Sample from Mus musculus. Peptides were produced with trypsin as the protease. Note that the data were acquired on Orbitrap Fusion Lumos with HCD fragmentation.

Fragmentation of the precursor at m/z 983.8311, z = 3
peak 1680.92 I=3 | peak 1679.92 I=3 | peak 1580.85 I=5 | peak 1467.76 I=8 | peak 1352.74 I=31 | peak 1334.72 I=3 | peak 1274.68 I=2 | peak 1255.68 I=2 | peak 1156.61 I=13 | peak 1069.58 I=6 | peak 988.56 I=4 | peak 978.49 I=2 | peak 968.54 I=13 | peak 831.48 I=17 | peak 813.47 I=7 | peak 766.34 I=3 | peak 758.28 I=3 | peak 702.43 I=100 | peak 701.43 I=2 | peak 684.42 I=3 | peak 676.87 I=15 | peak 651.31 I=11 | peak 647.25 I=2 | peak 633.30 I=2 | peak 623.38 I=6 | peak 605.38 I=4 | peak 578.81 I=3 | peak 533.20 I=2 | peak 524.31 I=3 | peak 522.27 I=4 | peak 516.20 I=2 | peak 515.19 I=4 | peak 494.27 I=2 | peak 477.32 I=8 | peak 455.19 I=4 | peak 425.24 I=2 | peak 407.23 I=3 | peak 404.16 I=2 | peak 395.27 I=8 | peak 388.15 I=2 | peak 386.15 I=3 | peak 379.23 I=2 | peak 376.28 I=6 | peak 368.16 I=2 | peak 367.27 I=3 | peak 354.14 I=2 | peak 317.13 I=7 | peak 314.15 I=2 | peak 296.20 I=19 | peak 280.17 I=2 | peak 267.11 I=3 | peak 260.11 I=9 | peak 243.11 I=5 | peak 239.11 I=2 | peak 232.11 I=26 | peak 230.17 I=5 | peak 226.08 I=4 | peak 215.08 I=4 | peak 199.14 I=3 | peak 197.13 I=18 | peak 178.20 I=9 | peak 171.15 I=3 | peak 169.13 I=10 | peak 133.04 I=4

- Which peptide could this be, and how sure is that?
  C[Carbamidomethyl]VGSENQAEPVVVLDPVSTHEPQTK[TMT6plex]
Reliability: very strong

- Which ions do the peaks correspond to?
  133.04 (a1), 169.13 (int. PV-CO), 171.15 (int. VV-CO), 197.13 (int. PV), 199.14 (int. VV), 230.17 (whole tag), 232.11 (a2), 239.11 (int. TH), 243.11 (int. NQ), 260.11 (b2), 267.11 (int. HE), 296.20 (int. PVV), 314.15 (int. NQA), 317.13 (b3), 368.16 (int. THE), 376.28 (y1), 386.15 (b4-H2O), 388.15 (int. GSEN), 395.27 (int. PVVV), 404.16 (b4), 425.24 (int. EPVV), 455.19 (int. STHE), 477.32 (y2), 515.19 (b5-H2O), 522.27 (int. PVSTH), 533.20 (b5), 578.81 (y8 2+), 605.38 (y3), 623.38 (int. PVVVLD), 647.25 (b6), 651.31 (int. PVSTHE), 676.87 (y10 2+), 684.42 (y4-H2O), 702.43 (y4), 758.28 (b7-NH3), 813.47 (y5-H2O), 831.48 (y5), 968.54 (y6), 1069.58 (y7), 1156.61 (y8), 1255.68 (y9), 1334.72 (y10-H2O), 1352.74 (y10), 1467.76 (y11), 1580.85 (y12), 1679.92 (y13), 1680.92 (y13 isotope)

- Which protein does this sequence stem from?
  Shootin-1 (Shtn1, Q8K2Q9), residues 569 to 593.

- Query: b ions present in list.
  b2, b3, b4, b5 and b6.

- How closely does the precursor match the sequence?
  Referenced to the computed m/z of 983.8324, the error is -1.3 ppm.